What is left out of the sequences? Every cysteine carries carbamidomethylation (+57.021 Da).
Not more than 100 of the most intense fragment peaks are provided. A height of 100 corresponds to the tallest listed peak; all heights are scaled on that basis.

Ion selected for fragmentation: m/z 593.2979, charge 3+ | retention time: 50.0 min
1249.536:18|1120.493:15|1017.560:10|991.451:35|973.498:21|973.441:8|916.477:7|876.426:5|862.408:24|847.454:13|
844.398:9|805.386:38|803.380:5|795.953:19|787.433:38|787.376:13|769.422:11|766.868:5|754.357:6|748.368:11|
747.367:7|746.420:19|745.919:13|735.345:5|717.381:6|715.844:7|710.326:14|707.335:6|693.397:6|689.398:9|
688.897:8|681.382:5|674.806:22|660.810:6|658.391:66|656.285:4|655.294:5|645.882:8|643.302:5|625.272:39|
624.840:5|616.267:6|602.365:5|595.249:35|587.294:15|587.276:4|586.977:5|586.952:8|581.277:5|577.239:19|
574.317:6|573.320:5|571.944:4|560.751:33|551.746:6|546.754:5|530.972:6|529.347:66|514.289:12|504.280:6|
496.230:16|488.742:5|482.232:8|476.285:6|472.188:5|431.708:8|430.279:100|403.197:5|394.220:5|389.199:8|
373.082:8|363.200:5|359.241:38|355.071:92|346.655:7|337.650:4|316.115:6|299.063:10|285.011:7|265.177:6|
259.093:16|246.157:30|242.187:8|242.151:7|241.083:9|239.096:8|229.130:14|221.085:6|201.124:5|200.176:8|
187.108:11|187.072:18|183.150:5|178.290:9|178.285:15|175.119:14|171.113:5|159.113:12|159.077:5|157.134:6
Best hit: EEAHGAPLGEEEVALAR
Confidence: 0.99
PTMs: none; Molecular formula: C75H120N22O28; Precursor error: +4.3 ppm; Cleavages seen: 12 of 16; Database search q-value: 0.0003; From protein: Transketolase 2 (tktB, P33570); Organism: Escherichia coli; Neutral mass: 1776.872 Da; Stretches of unproven order: A3-A6
Marked peaks: {"430.279": "y4+", "658.391": "y6+", "529.347": "y5+", "625.272": "b12++", "359.241": "y3+", "805.386": "b8+", "787.433": "y7+", "991.451": "b10+", "595.249": "b6+", "560.751": "b11++", "246.157": "y2+", "862.408": "b9+", "674.806": "b13++", "973.498": "y9+", "577.239": "b6-H2O+", "187.072": "internal-GE", "1249.536": "b12+", "496.230": "b10++", "259.093": "b2+", "1120.493": "b11+", "587.294": "precursor-H2O+++", "710.326": "b14++", "175.119": "y1+", "229.130": "y2-NH3+", "787.376": "b8-H2O+", "769.422": "y7-H2O+", "844.398": "b9-H2O+", "241.083": "b2-H2O+", "431.708": "b9++", "973.441": "b10-H2O+", "916.477": "y8+", "346.655": "b7++", "616.267": "b12-H2O++", "551.746": "b11-H2O++", "265.177": "y5++", "316.115": "internal-GEE", "171.113": "internal-LG", "403.197": "b8++", "766.868": "b15++", "655.294": "internal-PLGEEE", "394.220": "y7++", "159.077": "internal-GE-CO", "337.650": "b7-H2O++"}

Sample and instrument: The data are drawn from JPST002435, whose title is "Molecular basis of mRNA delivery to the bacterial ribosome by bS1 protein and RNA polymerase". Derived from Escherichia coli. Whole-cell cross-linking of E. coli, RpoB pull-down, digestion, peptide size-exclusion chromatography fractionation; LC-MS/MS on Orbitrap Fusion Lumos. Conditions of this sample: fraction: peptide SEC fraction 10. Protease used: trypsin. Spectra were acquired by HCD fragmentation; the instrument was Orbitrap Fusion Lumos.